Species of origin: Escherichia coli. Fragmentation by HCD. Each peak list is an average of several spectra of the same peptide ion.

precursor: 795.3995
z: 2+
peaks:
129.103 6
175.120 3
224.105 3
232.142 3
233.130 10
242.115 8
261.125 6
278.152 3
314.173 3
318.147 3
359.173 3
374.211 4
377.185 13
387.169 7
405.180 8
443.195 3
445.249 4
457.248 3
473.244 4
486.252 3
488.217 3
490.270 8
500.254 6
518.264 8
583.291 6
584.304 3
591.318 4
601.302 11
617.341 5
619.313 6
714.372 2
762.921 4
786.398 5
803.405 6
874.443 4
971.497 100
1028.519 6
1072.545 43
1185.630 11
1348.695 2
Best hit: SGPYLTPAGETGGAVGR
ID confidence: 99%
Next best: none found
Modifications: none
Molecular formula: C68H108N20O24
Theoretical neutral mass: 1588.7845 Da
Bonds covered: 9 of 16
Fragment annotation:
175.120 y1
232.142 y2
617.341 y7
803.405 y9
874.443 y10
971.497 y11
486.252 y11++
1072.545 y12
1185.630 y13
1348.695 y14
242.115 b3
405.180 b4
518.264 b5
619.313 b6
714.372 y15-H2O++
224.105 b3-H2O
387.169 b4-H2O
500.254 b5-H2O
601.302 b6-H2O
377.185 a4
490.270 a5
591.318 a6
786.398 precursor-H2O++
233.130 int PY-CO
261.125 int PY
318.147 int GPY
374.211 int PYL